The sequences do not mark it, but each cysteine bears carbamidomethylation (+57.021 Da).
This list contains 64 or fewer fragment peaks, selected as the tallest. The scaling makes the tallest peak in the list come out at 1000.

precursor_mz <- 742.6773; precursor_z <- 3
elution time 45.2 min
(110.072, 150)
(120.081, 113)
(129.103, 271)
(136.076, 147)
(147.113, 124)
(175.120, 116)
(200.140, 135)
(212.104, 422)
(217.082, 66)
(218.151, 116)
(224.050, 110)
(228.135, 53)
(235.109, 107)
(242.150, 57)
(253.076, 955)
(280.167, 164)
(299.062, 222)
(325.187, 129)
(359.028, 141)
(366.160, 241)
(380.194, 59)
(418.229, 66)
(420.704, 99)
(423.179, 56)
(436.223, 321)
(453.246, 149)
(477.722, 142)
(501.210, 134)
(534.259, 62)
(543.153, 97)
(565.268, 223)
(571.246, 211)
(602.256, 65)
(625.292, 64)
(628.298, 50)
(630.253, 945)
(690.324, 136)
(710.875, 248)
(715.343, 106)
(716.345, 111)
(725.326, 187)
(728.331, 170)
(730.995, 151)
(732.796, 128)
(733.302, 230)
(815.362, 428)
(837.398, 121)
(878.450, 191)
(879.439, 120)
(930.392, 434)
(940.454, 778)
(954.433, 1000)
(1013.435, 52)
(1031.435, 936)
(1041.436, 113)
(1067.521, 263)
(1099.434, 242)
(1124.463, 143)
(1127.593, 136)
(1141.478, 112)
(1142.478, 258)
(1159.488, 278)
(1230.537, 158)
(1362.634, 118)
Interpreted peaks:
ion	m/z
b8	954.433
b5	630.253
y9	1031.435
y8	930.392
y7	815.362
int(PN)	212.104
y4	436.223
y10	1159.488
y1-H2O	129.103
b9	1067.521
y10-NH3	1142.478
y5	565.268
y10-H2O++	571.246
b6-H2O	725.326
y6	728.331
immonium H	110.072
int(PNIQ)	453.246
immonium Y	136.076
b8++	477.722
y2-H2O	200.140
b4	501.210
int(IPN)	325.187
y1	147.113
y2	218.151
immonium F	120.081
y10-H2O	1141.478
a2	235.109
b7++	420.704
int(TD)	217.082
a5	602.256
b9++	534.259
int(HEI)	380.194
int(IQ)	242.150
int(NI)	228.135
y9-H2O	1013.435
Ranked matches: {"DFTHEIPNIQTDSYESMAK": 0.99}
PTMs: none | Theoretical neutral mass: 2224.9947 Da | Mass error: +6.9 ppm | Protein: Zinc finger protein Pegasus (IKZF5, Q9H5V7) | Taxon: Homo sapiens | Observed mass: 2225.010 Da

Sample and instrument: Sample organism: Homo sapiens. Fragmentation: HCD.